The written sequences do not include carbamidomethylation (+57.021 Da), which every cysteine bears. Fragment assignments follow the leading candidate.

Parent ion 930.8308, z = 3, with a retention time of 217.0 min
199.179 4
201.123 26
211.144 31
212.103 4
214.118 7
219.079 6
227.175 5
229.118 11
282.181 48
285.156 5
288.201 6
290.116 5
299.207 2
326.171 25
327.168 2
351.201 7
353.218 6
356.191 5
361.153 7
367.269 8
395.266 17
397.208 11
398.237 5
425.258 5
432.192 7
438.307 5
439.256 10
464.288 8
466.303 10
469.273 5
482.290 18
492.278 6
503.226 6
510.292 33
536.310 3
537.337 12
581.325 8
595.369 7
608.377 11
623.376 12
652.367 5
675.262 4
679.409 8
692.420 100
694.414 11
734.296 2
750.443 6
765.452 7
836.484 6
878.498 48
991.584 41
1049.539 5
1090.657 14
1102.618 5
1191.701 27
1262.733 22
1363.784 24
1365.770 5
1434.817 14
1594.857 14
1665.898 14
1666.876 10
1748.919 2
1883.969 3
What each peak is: y2 288.20; y3 425.26; y4 482.29; y5 595.37; y6 692.42; y7 878.50; y8 991.58; y9 1090.66; y10 1191.70; y11 1262.73; y12 1363.78; y13 1434.82; y14 1594.86; y15 1665.90; y17 1883.97; b2 229.12; b3 326.17; b4 439.26; b5 510.29; b6 623.38; b7 694.41; b8 765.45; b9 836.48; y16-64 1748.92; b5-18 492.28; a2 201.12; int. LP 211.14; int. AAA 214.12; int. AM[+15.9949] 219.08; int. PLA 282.18; int. AAAA 285.16; int. AAM[+15.9949] 290.12; int. AAAM[+15.9949] 361.15; int. LPLA 395.27; int. PLALA 466.30; int. PLALAA 537.34
Proposed peptide: DLPLALAAAAAM[+15.9949]ACATATVLWPLGHLR
Assignment confidence: very high
Runners-up: none
Formula: C125H204N34O34S2; Precursor mass error: -0.5 ppm; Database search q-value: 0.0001; Taxon: Taeniopygia guttata; Residues the ladder does not order: D1-L2, A11-M12, L26-R27

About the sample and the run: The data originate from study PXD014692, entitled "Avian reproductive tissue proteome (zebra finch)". The sample originates from Taeniopygia guttata. Digested with trypsin. Measured on Q Exactive (HCD).